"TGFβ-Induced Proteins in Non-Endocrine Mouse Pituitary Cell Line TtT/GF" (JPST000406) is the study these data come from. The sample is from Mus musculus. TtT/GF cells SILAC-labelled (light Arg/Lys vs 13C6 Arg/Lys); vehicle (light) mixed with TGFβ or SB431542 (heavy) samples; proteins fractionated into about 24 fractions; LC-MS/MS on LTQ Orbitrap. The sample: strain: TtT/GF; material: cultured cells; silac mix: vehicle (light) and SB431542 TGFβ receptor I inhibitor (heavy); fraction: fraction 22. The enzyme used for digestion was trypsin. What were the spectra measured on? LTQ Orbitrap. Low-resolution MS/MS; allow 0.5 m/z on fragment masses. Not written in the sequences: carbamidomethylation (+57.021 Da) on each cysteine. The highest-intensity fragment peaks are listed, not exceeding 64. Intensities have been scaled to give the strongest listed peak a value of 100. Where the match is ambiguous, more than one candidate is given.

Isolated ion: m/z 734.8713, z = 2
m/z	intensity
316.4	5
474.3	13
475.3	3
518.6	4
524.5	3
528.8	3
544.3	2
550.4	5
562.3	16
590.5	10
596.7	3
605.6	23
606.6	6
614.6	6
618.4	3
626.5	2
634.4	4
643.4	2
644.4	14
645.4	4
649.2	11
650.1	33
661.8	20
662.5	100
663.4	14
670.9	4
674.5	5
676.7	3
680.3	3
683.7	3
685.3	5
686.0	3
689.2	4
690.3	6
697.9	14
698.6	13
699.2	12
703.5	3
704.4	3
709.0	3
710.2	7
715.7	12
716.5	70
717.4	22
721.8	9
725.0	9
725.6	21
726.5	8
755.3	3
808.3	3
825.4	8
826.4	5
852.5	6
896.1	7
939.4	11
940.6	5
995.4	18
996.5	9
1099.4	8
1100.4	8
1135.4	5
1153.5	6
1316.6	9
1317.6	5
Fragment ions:
316.4: y2
474.3: y4
475.3: y4 isotope
550.4: y10++
626.5: y6-H2O
644.4: y6
645.4: y6 isotope
650.1: y12++
685.3: y13++
808.3: b8-NH3
825.4: b8
826.4: b8 isotope
852.5: y8
995.4: b10
996.5: b10 isotope
1153.5: b12
1316.6: b13
1317.6: b13 isotope
Assignment: VAAQCSHAAVSAYK(+6.02)
Probability correct: 99%
Modified residues: a heavy SILAC label on K14
Formula: C56[13C]6H99N19O20S
Explained intensity: 23%
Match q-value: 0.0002
Source protein: Peptidyl-tRNA hydrolase 2, mitochondrial (Ptrh2, Q8R2Y8)
Stretches of unproven order: A3-Q4, C5-S6, H7-A8, A9-V10, S11-A12